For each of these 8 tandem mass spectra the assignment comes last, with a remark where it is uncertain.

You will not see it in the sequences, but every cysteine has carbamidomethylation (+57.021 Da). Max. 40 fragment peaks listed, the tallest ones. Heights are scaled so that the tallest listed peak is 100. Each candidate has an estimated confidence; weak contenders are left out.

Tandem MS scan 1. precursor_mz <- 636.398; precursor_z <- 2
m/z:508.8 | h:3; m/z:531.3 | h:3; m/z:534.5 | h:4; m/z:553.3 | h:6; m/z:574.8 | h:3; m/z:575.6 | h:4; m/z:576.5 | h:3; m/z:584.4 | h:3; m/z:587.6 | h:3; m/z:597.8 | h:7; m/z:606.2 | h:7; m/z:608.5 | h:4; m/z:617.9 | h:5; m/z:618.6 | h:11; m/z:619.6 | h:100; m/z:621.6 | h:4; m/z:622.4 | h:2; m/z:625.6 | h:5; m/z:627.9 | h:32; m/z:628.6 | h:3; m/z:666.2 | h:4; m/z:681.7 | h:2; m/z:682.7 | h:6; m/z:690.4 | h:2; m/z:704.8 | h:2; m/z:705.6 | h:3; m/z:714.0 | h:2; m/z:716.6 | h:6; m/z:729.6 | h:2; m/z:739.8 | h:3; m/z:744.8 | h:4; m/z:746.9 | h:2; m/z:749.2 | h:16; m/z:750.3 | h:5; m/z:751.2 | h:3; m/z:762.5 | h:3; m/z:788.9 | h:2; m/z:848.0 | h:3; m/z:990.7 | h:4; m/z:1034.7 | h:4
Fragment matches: -
Proposed peptide: unidentified

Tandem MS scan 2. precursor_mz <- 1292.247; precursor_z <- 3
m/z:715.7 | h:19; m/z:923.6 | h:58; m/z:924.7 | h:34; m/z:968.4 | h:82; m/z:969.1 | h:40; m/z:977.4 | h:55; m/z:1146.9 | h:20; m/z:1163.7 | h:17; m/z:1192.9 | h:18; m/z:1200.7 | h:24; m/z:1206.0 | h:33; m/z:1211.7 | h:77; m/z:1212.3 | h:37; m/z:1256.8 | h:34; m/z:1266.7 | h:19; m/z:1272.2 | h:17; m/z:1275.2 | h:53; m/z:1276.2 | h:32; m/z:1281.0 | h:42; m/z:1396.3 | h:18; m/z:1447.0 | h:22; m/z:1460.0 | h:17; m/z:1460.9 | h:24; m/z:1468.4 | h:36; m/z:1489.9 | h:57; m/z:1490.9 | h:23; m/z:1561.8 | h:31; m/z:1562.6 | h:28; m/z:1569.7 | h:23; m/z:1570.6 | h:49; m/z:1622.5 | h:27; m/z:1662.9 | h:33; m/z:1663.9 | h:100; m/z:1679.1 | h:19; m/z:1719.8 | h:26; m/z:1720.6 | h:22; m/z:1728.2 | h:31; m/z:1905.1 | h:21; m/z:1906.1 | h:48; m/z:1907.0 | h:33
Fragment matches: -
Proposed peptide: none found

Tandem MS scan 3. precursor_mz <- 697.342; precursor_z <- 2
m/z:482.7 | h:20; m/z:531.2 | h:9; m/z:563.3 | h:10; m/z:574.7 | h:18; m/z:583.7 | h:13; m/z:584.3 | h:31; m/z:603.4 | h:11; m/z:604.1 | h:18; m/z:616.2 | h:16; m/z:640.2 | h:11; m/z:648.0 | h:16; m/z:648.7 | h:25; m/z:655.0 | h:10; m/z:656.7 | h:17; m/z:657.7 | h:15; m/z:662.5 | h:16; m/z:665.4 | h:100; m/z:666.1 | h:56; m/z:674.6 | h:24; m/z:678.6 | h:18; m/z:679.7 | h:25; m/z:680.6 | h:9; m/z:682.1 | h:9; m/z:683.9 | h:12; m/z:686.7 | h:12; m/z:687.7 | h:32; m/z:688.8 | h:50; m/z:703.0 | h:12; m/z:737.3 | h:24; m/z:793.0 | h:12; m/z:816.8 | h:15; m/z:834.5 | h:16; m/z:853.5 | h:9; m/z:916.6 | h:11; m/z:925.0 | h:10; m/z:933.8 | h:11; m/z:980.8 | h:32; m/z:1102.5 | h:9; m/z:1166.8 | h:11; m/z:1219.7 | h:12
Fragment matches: -
Proposed peptide: none found

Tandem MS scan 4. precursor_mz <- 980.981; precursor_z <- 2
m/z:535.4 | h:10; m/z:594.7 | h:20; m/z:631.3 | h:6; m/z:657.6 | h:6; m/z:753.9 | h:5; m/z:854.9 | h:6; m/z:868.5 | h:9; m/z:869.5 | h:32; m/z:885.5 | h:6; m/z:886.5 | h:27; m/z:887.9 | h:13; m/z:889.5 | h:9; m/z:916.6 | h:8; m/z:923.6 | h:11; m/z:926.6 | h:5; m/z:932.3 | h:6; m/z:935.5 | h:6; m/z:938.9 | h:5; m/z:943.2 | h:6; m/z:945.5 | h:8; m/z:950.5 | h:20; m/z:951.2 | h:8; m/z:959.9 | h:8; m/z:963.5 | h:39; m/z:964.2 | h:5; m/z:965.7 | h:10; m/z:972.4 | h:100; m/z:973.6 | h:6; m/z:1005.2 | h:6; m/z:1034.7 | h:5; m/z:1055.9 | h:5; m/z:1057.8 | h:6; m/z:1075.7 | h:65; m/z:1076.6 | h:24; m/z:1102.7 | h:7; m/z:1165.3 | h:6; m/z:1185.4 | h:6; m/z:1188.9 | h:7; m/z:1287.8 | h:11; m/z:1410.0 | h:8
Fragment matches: -
Proposed peptide: no peptide assigned

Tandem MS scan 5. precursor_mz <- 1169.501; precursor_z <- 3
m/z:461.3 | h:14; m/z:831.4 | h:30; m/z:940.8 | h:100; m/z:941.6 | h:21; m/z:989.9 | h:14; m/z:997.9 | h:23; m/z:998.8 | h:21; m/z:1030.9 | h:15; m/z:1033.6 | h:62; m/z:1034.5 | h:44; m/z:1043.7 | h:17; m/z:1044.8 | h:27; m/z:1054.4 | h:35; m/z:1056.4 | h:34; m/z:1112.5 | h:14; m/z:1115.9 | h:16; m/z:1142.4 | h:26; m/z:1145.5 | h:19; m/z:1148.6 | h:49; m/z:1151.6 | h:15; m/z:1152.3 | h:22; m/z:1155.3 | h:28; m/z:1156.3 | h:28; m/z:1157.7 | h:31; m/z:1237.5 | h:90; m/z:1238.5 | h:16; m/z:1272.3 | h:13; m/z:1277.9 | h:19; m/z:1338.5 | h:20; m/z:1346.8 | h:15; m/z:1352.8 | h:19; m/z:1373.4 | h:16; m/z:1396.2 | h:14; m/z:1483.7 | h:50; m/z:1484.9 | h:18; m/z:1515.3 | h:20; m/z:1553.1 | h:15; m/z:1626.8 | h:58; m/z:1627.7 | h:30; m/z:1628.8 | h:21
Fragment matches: -
Proposed peptide: no confident match

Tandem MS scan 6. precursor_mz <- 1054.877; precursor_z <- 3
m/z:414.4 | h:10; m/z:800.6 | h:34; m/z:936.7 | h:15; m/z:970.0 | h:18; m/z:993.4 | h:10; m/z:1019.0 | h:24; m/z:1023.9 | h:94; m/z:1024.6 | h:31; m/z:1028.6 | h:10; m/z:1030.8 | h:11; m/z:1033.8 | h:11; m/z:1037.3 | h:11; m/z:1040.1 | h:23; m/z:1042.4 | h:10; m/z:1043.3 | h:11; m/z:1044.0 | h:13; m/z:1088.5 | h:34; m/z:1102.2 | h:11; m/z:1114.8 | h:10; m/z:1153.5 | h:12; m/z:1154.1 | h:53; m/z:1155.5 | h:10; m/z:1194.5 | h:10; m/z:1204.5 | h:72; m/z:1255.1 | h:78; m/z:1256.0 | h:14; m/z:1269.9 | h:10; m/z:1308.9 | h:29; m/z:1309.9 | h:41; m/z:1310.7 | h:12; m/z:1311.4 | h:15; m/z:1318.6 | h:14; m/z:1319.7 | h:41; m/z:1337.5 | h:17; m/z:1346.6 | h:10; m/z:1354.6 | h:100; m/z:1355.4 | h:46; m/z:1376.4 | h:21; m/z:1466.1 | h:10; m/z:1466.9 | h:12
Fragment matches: -
Proposed peptide: unknown

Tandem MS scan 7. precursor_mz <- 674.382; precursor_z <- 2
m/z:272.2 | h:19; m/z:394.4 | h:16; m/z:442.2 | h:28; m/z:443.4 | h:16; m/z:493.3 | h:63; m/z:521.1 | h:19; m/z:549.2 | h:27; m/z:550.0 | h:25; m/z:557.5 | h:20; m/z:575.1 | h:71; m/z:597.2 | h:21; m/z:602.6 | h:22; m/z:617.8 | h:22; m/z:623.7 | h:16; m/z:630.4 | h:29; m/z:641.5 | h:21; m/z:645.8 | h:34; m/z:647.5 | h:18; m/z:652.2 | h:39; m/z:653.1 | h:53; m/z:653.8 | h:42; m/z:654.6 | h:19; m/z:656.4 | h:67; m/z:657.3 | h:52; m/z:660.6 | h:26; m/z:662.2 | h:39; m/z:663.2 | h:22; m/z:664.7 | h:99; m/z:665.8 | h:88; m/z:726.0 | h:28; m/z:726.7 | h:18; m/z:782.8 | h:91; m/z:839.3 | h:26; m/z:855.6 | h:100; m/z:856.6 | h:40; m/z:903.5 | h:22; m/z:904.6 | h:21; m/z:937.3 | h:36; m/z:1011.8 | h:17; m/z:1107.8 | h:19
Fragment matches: -
Proposed peptide: no reliable match

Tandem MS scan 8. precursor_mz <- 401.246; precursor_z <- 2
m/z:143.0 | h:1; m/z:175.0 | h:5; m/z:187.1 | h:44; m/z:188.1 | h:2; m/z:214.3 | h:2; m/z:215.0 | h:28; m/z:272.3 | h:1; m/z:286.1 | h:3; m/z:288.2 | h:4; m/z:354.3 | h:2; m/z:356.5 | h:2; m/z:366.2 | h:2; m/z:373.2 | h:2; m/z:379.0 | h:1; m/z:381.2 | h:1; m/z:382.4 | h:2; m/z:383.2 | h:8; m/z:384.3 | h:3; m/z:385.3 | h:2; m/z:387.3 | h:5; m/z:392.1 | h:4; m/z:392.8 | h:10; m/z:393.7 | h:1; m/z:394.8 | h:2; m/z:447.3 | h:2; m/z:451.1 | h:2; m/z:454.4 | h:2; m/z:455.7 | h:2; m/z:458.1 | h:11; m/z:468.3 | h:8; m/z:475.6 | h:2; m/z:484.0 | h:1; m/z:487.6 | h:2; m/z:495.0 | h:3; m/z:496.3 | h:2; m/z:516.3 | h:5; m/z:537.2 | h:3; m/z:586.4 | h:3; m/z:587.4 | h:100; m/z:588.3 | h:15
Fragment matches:
175.0	y1
288.2	y2
516.3	y4
587.4	y5
215.0	b2
286.1	b3
187.1	a2
373.2	a4
588.3	y5 13C
Proposed peptide: TIADIIR
ID confidence: low

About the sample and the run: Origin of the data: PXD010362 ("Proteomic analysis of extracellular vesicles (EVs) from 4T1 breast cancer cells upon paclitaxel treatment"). The specimen is from Mus musculus. Note that the instrument was LTQ Orbitrap Elite. Fragments were measured at unit resolution, so match them within 0.5 m/z.